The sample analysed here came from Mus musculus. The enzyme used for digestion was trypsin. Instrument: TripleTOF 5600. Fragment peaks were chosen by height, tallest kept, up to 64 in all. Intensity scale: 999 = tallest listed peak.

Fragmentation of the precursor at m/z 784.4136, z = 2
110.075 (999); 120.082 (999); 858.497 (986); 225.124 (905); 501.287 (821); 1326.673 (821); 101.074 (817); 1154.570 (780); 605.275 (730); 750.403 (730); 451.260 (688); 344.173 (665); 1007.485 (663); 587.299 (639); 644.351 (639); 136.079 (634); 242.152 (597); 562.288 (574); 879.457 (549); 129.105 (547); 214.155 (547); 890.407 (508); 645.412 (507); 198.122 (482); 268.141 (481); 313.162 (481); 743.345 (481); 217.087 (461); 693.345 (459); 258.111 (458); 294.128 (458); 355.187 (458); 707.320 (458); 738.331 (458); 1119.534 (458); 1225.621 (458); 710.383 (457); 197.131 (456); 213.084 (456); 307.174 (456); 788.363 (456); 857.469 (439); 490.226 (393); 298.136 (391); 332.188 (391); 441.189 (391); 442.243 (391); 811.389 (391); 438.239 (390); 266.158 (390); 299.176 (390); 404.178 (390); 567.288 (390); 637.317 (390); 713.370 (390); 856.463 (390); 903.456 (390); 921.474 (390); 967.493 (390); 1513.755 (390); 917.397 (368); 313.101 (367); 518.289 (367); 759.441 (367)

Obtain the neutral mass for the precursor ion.
A neutral mass of 1566.813 Da follows from (m/z − 1.00728) × 2.

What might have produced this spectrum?
LQTAFQEALDLYR
P(correct): 0.99
Other contenders: none

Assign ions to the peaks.
120.082 = immonium F; 225.124 = b2-NH3; 1326.673 = y11; 1154.570 = y9; 750.403 = y6; 451.260 = y3; 242.152 = b2; 879.457 = y7; 214.155 = a2; 1225.621 = y10

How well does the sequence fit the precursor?
Error +5.4 ppm vs. calculated m/z 784.4094.

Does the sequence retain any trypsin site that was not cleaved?
Missed cleavages: none.

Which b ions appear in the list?
b2.

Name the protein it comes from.
WD repeat-containing protein 62 (Wdr62, Q3U3T8), residues 1423 to 1435.